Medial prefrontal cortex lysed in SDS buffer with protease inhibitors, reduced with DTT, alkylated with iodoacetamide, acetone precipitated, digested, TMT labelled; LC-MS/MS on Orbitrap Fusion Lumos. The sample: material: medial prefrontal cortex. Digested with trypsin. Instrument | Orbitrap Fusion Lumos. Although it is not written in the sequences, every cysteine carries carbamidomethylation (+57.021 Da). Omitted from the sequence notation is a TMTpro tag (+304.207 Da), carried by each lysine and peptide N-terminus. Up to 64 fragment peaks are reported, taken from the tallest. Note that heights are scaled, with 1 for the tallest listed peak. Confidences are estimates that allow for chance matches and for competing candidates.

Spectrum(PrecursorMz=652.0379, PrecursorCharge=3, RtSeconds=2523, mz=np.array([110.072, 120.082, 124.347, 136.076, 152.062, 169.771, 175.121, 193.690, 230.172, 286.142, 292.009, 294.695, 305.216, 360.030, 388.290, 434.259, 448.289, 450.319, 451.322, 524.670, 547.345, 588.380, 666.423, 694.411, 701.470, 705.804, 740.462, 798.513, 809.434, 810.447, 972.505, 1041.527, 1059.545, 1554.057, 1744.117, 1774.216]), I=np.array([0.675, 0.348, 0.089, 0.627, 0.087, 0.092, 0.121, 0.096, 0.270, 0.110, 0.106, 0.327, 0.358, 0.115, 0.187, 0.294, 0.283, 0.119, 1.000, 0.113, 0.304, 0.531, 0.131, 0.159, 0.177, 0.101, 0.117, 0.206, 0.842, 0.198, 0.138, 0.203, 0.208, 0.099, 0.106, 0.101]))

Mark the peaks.
451.322 = y1 | 588.380 = y2 | 294.695 = y2²⁺ | 701.470 = y3 | 798.513 = y4 | 448.289 = y5²⁺ | 434.259 = b1 | 547.345 = b2 | 694.411 = b3 | 809.434 = b4 | 972.505 = b5 | 1059.545 = b6 | 1041.527 = b6-H2O | 666.423 = a3 | 110.072 = immonium H | 120.082 = immonium F | 136.076 = immonium Y | 305.216 = intact tag

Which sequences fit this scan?
ELFDYSPPLHK
Probability correct: 0.99